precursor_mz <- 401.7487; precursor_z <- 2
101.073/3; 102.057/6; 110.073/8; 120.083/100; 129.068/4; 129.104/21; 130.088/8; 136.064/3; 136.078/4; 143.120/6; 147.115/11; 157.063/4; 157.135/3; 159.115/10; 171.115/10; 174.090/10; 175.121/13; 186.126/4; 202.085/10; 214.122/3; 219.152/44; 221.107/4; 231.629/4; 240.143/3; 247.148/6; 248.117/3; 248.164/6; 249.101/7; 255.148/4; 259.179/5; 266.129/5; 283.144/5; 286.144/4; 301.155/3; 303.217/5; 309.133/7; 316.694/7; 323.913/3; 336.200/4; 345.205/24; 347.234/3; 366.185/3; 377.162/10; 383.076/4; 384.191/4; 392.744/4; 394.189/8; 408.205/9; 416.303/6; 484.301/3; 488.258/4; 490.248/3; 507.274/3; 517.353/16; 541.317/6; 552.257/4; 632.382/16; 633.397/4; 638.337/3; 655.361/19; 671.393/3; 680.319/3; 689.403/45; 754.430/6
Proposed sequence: LGDTIKR (confidence 99%)
Monoisotopic mass: 801.4709 Da | Share of listed intensity explained: 29% | Bonds covered: 6 of 6 | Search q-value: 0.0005 | Neutral mass: 801.483 Da | Termini: one end was not made by the enzyme
Ions assigned:
101.073/3 (?); 102.057/6 (?); 110.073/8 (?); 120.083/100 (?); 129.068/4 (?); 129.104/21 (?); 130.088/8 (?); 136.064/3 (?); 136.078/4 (?); 143.120/6 (a2); 147.115/11 (?); 157.063/4 (?); 157.135/3 (?); 159.115/10 (?); 171.115/10 (b2); 174.090/10 (?); 175.121/13 (y1); 186.126/4 (?); 202.085/10 (?); 214.122/3 (?); 219.152/44 (?); 221.107/4 (?); 231.629/4 (?); 240.143/3 (?); 247.148/6 (?); 248.117/3 (?); 248.164/6 (?); 249.101/7 (?); 255.148/4 (?); 259.179/5 (y4++); 266.129/5 (?); 283.144/5 (?); 286.144/4 (b3); 301.155/3 (?); 303.217/5 (y2); 309.133/7 (?); 316.694/7 (y5++); 323.913/3 (?); 336.200/4 (y6-H2O++); 345.205/24 (y6++); 347.234/3 (?); 366.185/3 (?); 377.162/10 (?); 383.076/4 (?); 384.191/4 (?); 392.744/4 (prec-H2O++); 394.189/8 (?); 408.205/9 (?); 416.303/6 (y3); 484.301/3 (?); 488.258/4 (?); 490.248/3 (?); 507.274/3 (?); 517.353/16 (y4); 541.317/6 (?); 552.257/4 (?); 632.382/16 (y5); 633.397/4 (?); 638.337/3 (?); 655.361/19 (?); 671.393/3 (y6-H2O); 680.319/3 (?); 689.403/45 (y6); 754.430/6 (?)

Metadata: Sample conditions: material: bacterial cells; medium: meat simulation medium; time: exponential growth phase. Protein cleavage by trypsin. MS/MS on Q Exactive HF-X, fragmentation by HCD.